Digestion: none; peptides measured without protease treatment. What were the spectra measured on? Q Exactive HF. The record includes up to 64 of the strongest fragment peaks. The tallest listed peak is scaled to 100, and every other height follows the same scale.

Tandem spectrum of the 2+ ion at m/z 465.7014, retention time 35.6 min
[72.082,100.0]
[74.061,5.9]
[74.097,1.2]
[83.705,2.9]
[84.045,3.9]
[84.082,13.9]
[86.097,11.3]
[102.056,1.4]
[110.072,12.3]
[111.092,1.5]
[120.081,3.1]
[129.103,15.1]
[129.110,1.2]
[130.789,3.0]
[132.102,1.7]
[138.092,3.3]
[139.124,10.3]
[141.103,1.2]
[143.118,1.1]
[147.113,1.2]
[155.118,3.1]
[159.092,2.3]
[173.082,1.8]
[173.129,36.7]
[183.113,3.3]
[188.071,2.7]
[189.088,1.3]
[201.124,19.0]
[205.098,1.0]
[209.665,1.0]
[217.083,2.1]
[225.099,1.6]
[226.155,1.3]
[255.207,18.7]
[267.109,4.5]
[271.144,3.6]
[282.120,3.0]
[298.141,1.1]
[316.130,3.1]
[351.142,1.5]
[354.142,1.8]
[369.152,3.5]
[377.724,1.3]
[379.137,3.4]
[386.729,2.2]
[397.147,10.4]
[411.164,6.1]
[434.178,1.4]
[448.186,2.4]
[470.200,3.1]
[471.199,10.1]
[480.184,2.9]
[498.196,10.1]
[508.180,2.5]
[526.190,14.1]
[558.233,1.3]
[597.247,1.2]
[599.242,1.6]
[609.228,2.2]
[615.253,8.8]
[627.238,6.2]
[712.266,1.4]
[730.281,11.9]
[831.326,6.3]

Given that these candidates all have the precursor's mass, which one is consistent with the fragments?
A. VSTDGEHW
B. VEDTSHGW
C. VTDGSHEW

C, that is, VTDGSHEW.

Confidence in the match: 99%
Peak identities: 72.082 imm. V | 74.061 imm. T | 84.045 imm. E-H2O | 102.056 imm. E | 110.072 imm. H | 159.092 imm. W | 173.129 a2 | 183.113 b2-H2O | 189.088 int. TD-CO | 201.124 b2 | 205.098 y1 | 217.083 int. TD | 225.099 int. SH | 267.109 int. HE | 282.120 int. GSH | 298.141 b3-H2O | 316.130 y2-H2O | 354.142 int. SHE | 397.147 int. DGSH | 411.164 int. GSHE | 471.199 y3 | 558.233 y4 | 597.247 y5-H2O | 615.253 y5 | 712.266 y6-H2O | 730.281 y6 | 831.326 y7